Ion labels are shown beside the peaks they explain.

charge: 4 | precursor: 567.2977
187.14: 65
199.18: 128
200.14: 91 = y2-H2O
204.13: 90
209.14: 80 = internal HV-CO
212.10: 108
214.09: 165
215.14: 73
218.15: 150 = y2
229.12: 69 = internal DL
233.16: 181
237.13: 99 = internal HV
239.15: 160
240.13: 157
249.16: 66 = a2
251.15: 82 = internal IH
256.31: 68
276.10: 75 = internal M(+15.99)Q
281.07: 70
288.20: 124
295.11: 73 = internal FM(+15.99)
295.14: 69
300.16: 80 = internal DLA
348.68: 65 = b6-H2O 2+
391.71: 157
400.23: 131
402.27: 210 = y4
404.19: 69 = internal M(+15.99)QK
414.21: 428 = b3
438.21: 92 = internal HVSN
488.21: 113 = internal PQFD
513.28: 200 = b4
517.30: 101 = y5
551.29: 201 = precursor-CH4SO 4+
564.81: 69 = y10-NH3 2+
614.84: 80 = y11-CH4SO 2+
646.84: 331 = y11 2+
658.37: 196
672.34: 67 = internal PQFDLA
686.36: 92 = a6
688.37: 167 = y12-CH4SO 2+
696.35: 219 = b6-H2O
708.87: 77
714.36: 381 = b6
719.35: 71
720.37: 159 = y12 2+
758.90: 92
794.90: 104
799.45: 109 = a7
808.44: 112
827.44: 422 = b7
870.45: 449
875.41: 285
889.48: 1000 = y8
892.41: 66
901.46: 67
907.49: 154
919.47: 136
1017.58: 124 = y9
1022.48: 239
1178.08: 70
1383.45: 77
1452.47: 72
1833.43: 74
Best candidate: YIHVSNLFM(+15.99)QKPQFDLAAK
ID confidence: secure, 99%
Modified residues: oxidation on M9 | Molecular formula: C105H160N26O28S | Error: +0.0 ppm | Matched intensity: 58% | Bond coverage: 10 of 18 | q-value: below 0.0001 | Source protein: Acetylornithine aminotransferase (argD, P59316)

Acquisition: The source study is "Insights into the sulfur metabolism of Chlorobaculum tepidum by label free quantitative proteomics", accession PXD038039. The sample originates from Chlorobaculum tepidum TLS. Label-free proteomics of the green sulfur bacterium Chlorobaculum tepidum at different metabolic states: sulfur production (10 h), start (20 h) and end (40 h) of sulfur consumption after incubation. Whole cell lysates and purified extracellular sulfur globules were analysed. Sample details: material: whole cell lysate; time: 40 hours post incubation. Peptides were generated by digestion with trypsin. Fragmented using HCD.